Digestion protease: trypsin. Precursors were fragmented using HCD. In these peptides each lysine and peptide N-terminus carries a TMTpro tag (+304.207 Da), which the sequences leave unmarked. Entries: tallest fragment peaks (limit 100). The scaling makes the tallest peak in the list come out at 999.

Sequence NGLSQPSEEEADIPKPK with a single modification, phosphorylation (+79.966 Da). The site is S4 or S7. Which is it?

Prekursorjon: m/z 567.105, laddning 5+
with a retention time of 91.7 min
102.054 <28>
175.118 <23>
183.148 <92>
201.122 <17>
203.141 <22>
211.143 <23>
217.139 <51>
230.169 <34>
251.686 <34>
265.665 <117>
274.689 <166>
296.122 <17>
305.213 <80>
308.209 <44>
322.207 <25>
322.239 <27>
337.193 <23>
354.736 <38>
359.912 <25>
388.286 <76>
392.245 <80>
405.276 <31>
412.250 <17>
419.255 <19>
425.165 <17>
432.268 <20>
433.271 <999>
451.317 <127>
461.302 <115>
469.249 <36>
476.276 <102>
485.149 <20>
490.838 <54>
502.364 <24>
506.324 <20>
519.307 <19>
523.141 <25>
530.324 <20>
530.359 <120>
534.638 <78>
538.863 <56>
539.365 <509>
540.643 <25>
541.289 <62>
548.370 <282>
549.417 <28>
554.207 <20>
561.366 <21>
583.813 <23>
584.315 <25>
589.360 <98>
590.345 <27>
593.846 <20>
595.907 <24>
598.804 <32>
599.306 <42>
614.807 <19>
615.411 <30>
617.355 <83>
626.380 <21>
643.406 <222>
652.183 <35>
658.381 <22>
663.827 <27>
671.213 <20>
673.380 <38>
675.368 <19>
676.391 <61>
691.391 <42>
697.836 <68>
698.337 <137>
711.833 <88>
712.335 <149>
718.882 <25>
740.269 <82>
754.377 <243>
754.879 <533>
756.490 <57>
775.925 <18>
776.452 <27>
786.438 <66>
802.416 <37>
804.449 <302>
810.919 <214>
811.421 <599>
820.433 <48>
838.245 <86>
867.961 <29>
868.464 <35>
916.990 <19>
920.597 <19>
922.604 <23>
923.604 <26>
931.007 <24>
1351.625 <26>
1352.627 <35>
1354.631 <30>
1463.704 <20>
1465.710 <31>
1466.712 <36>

Checked against b4 at 676.391 and b5 at 804.449: S7 fits, no fit for S4. S7 bears the modification, and the peptide is NGLSQPS[+79.9663]EEEADIPKPK.

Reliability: near certain, 99%
Peak assignments: [(102.054, "immonium E"), (274.689, "y2 2+"), (305.213, "intact tag"), (359.912, "y4 3+"), (419.255, "b1"), (451.317, "y1"), (476.276, "b2"), (490.838, "y3 2+"), (523.141, "int PS[+79.9663]EE"), (530.359, "y2-H2O"), (539.365, "y4 2+"), (548.370, "y2"), (561.366, "a3"), (589.360, "b3"), (595.907, "y5 2+"), (652.183, "int PS[+79.9663]EEE"), (658.381, "b4-H2O"), (676.391, "b4"), (776.452, "a5"), (786.438, "b5-H2O"), (804.449, "b5")]